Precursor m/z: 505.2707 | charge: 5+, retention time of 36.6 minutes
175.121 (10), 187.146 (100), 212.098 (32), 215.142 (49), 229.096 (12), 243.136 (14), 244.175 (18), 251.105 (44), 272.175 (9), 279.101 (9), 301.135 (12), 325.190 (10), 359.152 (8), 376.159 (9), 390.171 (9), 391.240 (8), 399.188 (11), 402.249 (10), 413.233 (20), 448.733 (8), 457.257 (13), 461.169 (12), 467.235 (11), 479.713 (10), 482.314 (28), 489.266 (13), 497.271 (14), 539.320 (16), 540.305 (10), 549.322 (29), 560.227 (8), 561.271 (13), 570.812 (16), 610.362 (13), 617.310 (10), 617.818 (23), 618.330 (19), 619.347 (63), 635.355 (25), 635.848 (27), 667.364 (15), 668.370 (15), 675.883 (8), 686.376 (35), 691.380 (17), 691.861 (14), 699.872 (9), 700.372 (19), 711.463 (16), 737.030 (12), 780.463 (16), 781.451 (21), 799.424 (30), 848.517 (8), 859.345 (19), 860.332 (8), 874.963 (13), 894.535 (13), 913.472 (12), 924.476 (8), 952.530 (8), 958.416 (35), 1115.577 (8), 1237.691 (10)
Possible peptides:
  TIVC[+57.0215]YHPSVDIPYEHTKPIPR - 99%
Modifications: carbamidomethylation on C4; Elemental formula: C115H176N30O32S; Explained intensity: 36%; Cleavages seen: 12 of 20; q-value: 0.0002; Protein's organism: Homo sapiens; Precursor neutral mass: 2521.317 Da; Order taken from the database: T1-I2, C4-H6, P7-V9, Y13-E14, T16-K17, P18-I19
Peak annotations:
| m/z | ion |
|---|---|
| 175.121 | y1 |
| 187.146 | a2 |
| 215.142 | b2 |
| 272.175 | y2 |
| 390.171 | internal PYE |
| 413.233 | y10(3+) |
| 482.314 | y4 |
| 489.266 | y12(3+) |
| 570.812 | y9(2+) |
| 619.347 | y10(2+) |
| 667.364 | y11-NH3(2+) |
| 675.883 | y11(2+) |
| 691.861 | b12(2+) |
| 711.463 | y6 |
| 737.030 | y18(3+) |
| 848.517 | y7 |
| 874.963 | y15(2+) |
| 1237.691 | y10 |

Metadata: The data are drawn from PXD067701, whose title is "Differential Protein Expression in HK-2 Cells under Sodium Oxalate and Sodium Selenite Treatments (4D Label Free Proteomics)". The sample analysed here came from Homo sapiens. Digestion enzyme: trypsin. Which instrument and fragmentation? Q Exactive and HCD.